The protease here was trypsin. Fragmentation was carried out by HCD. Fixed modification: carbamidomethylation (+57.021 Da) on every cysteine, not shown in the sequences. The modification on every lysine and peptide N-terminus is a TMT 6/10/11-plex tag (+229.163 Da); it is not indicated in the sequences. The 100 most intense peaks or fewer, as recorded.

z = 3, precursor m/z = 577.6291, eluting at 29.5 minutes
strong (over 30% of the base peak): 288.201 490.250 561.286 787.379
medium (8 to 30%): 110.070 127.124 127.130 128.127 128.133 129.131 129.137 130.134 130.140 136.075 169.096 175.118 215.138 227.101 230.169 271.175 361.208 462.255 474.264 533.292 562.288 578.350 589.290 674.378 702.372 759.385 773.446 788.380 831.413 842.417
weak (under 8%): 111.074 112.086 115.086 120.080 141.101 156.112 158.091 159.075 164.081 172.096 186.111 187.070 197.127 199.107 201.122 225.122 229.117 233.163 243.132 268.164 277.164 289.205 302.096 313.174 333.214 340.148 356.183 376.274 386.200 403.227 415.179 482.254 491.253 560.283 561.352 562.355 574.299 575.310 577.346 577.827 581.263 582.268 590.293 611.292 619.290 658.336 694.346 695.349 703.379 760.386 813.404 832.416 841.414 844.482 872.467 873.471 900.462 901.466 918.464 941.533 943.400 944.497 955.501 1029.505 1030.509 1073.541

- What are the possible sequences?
  * MEAPEIELDADLR: 0.99

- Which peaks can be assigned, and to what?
  288.201 y2, 561.286 b3, 787.379 b5, 490.250 b2, 759.385 a5, 175.118 y1, 589.290 y5, 702.372 y6, 831.413 y7, 474.264 y4, 169.096 AP internal, 230.169 whole tag, 788.380 b5 isotope, 361.208 b1, 128.133 reporter, 129.137 reporter, 462.255 a2, 128.127 reporter, 130.140 reporter, 227.101 PE internal, 533.292 a3, 129.131 reporter, 130.134 reporter, 271.175 y2-NH3, 127.124 reporter, 562.288 b3 isotope, 215.138 EI-CO internal, 127.130 reporter, 900.462 b6, 658.336 b4, 158.091 y1-NH3, 141.101 AP-CO internal, 302.096 DAD internal, 1029.505 b7, 944.497 y8, 229.117 LD internal, 403.227 y3, 813.404 y7-H2O, 832.416 y7 isotope, 333.214 a1, 243.132 EI internal, 201.122 LD-CO internal, 199.107 PE-CO internal, 289.205 y2 isotope, 491.253 b2 isotope, 415.179 LDAD internal, 872.467 a6, 760.386 a5 isotope, 703.379 y6 isotope, 187.070 DA internal, 590.293 y5 isotope, 386.200 y3-NH3, 901.466 b6 isotope, 112.086 imm. R-NH3, 1073.541 y9, 225.122 EI-H2O internal, 1030.509 b7 isotope, 873.471 a6 isotope, 159.075 DA-CO internal

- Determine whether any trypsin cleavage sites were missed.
  Missed sites: 0.

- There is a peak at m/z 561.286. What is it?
  The m/z 561.286 peak is b3, meaning the first 3 residues (MEA), charge 1+.

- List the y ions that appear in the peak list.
  y1, y2, y3, y4, y5, y6, y7, y8 and y9.

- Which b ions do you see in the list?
  b1, b2, b3, b4, b5, b6 and b7.